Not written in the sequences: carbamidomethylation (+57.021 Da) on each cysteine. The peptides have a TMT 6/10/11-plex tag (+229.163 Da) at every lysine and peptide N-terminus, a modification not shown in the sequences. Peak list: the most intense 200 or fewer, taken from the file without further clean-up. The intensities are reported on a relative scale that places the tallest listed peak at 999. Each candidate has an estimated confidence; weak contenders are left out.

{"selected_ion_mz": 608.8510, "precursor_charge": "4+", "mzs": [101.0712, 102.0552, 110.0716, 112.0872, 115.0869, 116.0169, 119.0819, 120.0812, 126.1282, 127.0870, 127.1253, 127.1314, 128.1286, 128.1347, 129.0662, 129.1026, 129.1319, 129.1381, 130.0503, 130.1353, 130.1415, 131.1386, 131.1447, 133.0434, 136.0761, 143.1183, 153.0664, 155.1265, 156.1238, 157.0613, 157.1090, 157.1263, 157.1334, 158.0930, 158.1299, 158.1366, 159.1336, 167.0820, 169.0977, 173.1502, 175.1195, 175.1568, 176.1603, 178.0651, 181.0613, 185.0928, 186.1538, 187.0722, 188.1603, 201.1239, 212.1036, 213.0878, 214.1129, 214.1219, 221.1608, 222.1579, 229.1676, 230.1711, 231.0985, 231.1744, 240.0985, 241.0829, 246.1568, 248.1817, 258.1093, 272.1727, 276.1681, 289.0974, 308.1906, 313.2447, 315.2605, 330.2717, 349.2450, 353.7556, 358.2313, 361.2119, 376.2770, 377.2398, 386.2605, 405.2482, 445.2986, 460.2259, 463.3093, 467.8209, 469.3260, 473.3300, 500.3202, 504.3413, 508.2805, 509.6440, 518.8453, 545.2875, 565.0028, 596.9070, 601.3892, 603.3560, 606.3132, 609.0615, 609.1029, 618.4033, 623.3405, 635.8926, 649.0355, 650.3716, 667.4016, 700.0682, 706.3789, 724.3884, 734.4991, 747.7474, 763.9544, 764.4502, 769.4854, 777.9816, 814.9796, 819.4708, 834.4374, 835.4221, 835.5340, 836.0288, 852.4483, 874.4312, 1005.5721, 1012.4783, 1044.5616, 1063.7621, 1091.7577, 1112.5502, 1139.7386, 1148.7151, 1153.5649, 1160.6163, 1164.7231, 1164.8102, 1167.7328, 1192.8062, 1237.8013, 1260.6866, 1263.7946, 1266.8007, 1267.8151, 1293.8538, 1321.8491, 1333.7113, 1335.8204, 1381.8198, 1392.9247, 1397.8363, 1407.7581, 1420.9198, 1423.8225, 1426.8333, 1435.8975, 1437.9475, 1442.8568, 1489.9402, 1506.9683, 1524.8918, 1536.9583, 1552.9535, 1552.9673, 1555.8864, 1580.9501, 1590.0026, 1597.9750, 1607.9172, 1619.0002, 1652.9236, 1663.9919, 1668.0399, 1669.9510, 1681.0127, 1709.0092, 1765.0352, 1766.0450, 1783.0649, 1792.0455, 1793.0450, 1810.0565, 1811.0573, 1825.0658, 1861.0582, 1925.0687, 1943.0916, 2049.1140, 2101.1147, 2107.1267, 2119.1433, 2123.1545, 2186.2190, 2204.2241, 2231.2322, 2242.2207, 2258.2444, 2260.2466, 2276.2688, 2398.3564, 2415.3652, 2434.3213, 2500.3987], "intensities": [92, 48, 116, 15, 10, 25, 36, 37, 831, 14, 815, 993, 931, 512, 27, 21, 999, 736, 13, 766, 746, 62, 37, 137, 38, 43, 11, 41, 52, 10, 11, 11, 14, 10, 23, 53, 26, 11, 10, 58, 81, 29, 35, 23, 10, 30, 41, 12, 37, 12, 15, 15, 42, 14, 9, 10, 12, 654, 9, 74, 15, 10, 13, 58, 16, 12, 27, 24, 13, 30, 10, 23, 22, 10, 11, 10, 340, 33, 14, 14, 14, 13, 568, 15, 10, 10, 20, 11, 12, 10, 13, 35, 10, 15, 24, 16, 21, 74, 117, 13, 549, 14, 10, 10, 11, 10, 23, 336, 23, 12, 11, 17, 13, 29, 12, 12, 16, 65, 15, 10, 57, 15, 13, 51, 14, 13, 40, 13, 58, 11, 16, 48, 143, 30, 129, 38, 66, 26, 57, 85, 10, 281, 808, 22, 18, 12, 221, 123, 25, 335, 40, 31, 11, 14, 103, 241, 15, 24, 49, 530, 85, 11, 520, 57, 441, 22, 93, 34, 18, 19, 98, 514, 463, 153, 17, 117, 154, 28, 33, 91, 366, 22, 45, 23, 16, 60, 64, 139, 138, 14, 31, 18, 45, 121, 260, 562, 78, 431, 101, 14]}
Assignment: FKKTEVCQTCSK (confidence 99%)
Modifications: only the fixed ones; Molecular formula: C95[13C]16H186N22[15N]4O29S2; Calculated mass: 2431.3739 Da; Mass error: +0.4 ppm; Share of listed intensity explained: 67%; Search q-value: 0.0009; Source protein: Pre-mRNA-splicing factor RBM22 (RBM22, Q9NW64); Organism: Homo sapiens; Precursor neutral mass: 2431.375 Da
What each peak is: [(101.07, "immonium Q"), (102.06, "immonium E"), (120.08, "immonium F"), (126.13, "reporter ion"), (127.13, "reporter ion"), (127.13, "reporter ion"), (128.13, "reporter ion"), (128.13, "reporter ion"), (129.13, "reporter ion"), (129.14, "reporter ion"), (130.14, "reporter ion"), (130.14, "reporter ion"), (131.14, "reporter ion"), (131.14, "reporter ion"), (133.04, "immonium C(cam)"), (230.17, "cleaved tag"), (231.17, "cleaved tag iso1"), (349.25, "a1"), (376.28, "y1"), (377.24, "b1"), (445.30, "y2-H2O"), (463.31, "y2"), (596.91, "b4++"), (606.31, "y3-NH3"), (623.34, "y3"), (706.38, "y4-H2O"), (724.39, "y4"), (734.50, "b2"), (834.44, "y5-H2O"), (835.42, "y5-NH3"), (852.45, "y5"), (1012.48, "y6"), (1063.76, "a3"), (1091.76, "b3"), (1164.81, "a4"), (1192.81, "b4"), (1293.85, "a5"), (1321.85, "b5"), (1392.92, "a6"), (1420.92, "b6"), (1552.95, "a7"), (1580.95, "b7"), (1681.01, "a8"), (1709.01, "b8"), (1792.05, "b9-H2O"), (1793.05, "b9-H2O iso1"), (1810.06, "b9")]

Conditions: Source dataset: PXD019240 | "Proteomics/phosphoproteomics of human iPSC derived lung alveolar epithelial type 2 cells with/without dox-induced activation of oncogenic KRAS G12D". The sample is from Homo sapiens. Conditions of this sample: strain: iPSC line with NKX2-1 GFP and SFTPC tdTomato reporters; material: iPSC-derived alveolar epithelial type 2 cells; genotype: doxycycline-inducible KRAS G12D in AAVS1; extract: whole proteome; tmt mix: doxycycline vs vehicle. Proteins were proteolysed with trypsin. Instrument = Q Exactive HF-X. Fragment peaks have been charge-reduced to 1+ wherever their charge could be determined.